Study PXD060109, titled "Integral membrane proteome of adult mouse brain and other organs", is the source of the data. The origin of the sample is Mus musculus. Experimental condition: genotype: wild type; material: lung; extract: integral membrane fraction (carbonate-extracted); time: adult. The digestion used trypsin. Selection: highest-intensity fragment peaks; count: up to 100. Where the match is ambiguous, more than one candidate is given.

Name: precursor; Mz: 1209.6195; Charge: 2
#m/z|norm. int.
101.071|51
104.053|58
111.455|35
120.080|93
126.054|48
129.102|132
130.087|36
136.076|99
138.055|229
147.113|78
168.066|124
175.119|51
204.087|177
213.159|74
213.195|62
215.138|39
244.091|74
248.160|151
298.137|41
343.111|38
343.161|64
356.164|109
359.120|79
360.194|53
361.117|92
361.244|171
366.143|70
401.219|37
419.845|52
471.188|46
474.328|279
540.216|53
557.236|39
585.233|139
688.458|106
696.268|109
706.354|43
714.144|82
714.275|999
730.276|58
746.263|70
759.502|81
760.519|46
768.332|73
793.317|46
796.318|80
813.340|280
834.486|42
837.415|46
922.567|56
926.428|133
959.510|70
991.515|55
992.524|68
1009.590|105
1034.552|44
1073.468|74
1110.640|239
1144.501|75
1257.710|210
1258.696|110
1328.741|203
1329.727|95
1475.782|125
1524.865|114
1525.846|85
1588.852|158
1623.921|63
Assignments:
| m/z | ion |
|---|---|
| 147.113 | y1 |
| 248.160 | y2 |
| 361.244 | y3 |
| 474.328 | y4 |
| 688.458 | y6 |
| 759.502 | y7 |
| 922.567 | y8 |
| 1009.590 | y9 |
| 1110.640 | y10 |
| 1257.710 | y11 |
| 1328.741 | y12 |
| 1475.782 | y13 |
| 1588.852 | y14 |
| 129.102 | y1-H2O |
| 130.087 | y1-NH3 |
| 1524.865 | y14-CH4SO |
| 356.164 | b3-NH3 |
| 471.188 | b4-NH3 |
| 585.233 | b5-NH3 |
| 714.275 | b6-NH3 |
| 813.340 | b7-NH3 |
| 926.428 | b8-NH3 |
| 1073.468 | b9-NH3 |
| 1144.501 | b10-NH3 |
| 101.071 | a1 |
| 213.159 | internal-VL |
| 215.138 | internal-TI |
| 244.091 | internal-NE |
| 343.161 | internal-NEV |
| 359.120 | internal-DNE |
| 360.194 | internal-VLM(ox) |
| 361.117 | internal-MDN |
| 104.053 | immonium M |
| 120.080 | immonium F |
| 136.076 | immonium Y |
Call: QLMDNEVLM(ox)AFTSYATIILTK, 99%
Precursor mass error: +0.9 ppm; Intensity explained: 68%; Backbone bonds with an ion: 13 of 20; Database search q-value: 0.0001; Protein match: Microsomal glutathione S-transferase 1 (Mgst1, Q91VS7); Location: 6-26; Protein's organism: Mus musculus; Neutral mass: 2417.224 Da; Stretches of unproven order: Q1-V7, T16-I17